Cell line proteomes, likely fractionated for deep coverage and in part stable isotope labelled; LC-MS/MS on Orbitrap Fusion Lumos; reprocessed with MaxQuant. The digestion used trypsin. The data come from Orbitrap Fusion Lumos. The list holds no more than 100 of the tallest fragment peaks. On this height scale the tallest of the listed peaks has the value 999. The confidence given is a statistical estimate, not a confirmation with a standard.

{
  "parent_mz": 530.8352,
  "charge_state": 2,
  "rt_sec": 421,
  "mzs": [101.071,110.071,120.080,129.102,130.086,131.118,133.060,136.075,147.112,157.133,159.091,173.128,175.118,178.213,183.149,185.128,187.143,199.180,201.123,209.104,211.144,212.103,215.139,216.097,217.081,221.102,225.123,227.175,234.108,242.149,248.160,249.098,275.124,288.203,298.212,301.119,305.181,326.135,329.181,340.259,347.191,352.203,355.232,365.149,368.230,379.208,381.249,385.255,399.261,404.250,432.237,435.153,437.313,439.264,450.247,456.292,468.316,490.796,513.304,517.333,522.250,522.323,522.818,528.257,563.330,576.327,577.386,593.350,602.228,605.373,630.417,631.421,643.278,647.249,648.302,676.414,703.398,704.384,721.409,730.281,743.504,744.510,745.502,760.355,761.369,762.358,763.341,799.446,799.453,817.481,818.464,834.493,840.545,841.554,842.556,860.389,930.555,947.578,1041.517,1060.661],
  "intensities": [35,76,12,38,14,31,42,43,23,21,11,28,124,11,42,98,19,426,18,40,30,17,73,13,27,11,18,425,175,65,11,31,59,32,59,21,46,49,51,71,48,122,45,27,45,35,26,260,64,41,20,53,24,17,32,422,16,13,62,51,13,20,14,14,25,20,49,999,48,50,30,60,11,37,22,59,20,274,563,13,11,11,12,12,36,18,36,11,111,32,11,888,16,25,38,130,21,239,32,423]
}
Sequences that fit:
1. LLLQHAPLR: firm, 99%
Modifications: none | Theoretical neutral mass: 1059.6553 Da | Mass error: +0.5 ppm | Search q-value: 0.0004 | Neutral mass: 1059.656 Da | Order taken from the database: none
Matched peaks:
175.118	y1
288.203	y2
385.255	y3
456.292	y4
593.350	y5
721.409	y6
834.493	y7
947.578	y8
227.175	b2
340.259	b3
468.316	b4
605.373	b5
676.414	b6
368.230	y3-NH3
439.264	y4-NH3
576.327	y5-NH3
704.384	y6-NH3
930.555	y8-NH3
199.180	a2
522.323	prec-NH3^2
1060.661	prec
183.149	int(PL-CO)
209.104	int(HA)
211.144	int(PL)
242.149	int(LQ)
355.232	int(LLQ)
379.208	int(LQH)
450.247	int(LQHA)
101.071	imm. Q
110.071	imm. H